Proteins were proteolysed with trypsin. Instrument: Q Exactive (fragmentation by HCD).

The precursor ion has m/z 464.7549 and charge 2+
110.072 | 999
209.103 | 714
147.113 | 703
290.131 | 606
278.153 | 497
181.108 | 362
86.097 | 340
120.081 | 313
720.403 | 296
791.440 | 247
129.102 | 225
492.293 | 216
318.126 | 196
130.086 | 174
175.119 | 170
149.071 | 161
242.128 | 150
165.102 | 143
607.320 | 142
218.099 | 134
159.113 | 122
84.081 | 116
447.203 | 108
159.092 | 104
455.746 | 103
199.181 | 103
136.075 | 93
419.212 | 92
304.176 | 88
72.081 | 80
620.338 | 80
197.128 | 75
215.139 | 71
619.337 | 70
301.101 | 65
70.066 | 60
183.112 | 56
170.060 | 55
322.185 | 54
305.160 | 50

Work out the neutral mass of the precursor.
By the relation M = (m/z − 1.00728) × 2, M is 927.495 Da.

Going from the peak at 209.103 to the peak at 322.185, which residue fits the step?
The gap amounts to 113.082; the matching residue is leucine or isoleucine (L/I) at residue mass 113.084.

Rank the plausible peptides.
HAIDGLFR (99%)

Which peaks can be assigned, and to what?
{"175.119": "y1+", "492.293": "y4+", "720.403": "y6+", "791.440": "y7+", "209.103": "b2+", "322.185": "b3+", "607.320": "b6+", "305.160": "y2-NH3+", "304.176": "b3-H2O+", "181.108": "a2+", "455.746": "precursor-H2O++", "86.097": "L/I immonium", "110.072": "H immonium", "120.081": "F immonium"}